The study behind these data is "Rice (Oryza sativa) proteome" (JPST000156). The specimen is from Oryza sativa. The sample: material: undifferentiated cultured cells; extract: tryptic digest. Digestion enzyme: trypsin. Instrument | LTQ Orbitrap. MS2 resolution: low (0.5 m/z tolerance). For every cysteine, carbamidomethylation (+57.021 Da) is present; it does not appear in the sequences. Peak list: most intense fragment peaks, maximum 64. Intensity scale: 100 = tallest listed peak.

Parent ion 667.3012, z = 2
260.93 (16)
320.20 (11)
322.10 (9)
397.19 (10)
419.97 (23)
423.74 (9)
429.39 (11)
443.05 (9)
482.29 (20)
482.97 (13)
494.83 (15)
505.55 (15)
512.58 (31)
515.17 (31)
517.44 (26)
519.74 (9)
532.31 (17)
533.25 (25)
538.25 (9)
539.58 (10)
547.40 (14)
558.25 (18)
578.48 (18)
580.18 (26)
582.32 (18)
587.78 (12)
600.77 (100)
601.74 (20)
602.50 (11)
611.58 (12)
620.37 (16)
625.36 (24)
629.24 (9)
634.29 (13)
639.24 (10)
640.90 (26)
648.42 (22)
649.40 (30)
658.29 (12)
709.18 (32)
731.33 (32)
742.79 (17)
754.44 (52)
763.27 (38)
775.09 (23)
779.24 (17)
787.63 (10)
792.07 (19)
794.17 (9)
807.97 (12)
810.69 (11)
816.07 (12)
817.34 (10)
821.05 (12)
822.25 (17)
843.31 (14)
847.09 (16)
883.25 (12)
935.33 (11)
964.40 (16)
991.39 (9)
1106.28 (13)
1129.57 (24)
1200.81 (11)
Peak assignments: y3 (320.20), b6 (512.58), y5 (580.18), b7 (625.36), p-H2O++ (658.29), y6 (709.18), b8 (754.44), y7 (822.25), b9 (883.25), y9 (964.40), b11 (1129.57)
Best hit: VAAQAALEEMDAD
Certainty: high, 99%
Calculated mass: 1332.5867 Da | Mass error: +0.8 ppm | Intensity explained: 22% | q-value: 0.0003 | Precursor neutral mass: 1332.588 Da